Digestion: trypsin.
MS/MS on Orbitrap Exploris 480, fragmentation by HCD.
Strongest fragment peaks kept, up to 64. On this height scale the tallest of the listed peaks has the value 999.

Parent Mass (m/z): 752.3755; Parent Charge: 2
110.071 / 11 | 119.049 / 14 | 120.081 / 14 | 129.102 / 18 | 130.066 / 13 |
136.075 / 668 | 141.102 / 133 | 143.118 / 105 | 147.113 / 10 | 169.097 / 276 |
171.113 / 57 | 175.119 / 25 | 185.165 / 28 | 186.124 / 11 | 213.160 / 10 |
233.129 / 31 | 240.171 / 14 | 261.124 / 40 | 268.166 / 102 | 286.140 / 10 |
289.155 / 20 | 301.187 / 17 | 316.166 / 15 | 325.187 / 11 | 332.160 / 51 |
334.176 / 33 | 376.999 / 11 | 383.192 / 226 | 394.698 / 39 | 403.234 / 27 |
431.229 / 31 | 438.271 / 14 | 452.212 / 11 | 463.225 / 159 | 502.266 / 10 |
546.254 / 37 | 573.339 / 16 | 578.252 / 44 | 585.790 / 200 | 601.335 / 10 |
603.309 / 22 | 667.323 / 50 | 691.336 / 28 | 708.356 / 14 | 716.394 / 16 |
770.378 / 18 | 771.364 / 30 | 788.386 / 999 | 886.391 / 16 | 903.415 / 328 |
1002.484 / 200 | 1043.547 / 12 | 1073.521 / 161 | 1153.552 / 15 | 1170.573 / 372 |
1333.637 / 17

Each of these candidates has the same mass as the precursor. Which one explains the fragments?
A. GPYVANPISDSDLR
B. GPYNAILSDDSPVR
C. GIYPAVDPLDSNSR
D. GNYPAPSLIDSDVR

Option C, GIYPAVDPLDSNSR. Per candidate, the matched b and y ions number 2 for A, 1 for B, 19 for C and 1 for D.

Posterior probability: 99%
Matched peaks: y7 (788.39), Y immonium (136.08), y11 (1170.57), y8 (903.42), int. PA (169.10), int. PAVD (383.19), y9 (1002.48), y11++ (585.79), y10 (1073.52), y4 (463.23), int. PA-CO (141.10), a2 (143.12), int. PAV (268.17), b2 (171.11), int. YPA (332.16), y12++ (667.32), y5 (578.25), int. YP (261.12), y7++ (394.70), b3 (334.18), int. YP-CO (233.13), b4 (431.23), y7-NH3 (771.36), y6 (691.34), a4 (403.23), y1 (175.12), y7-H2O (770.38), y12 (1333.64), y8-NH3 (886.39), a6 (573.34), b3-H2O (316.17), y11-NH3 (1153.55), y8++ (452.21), b5 (502.27), int. AVD (286.14), b6 (601.34)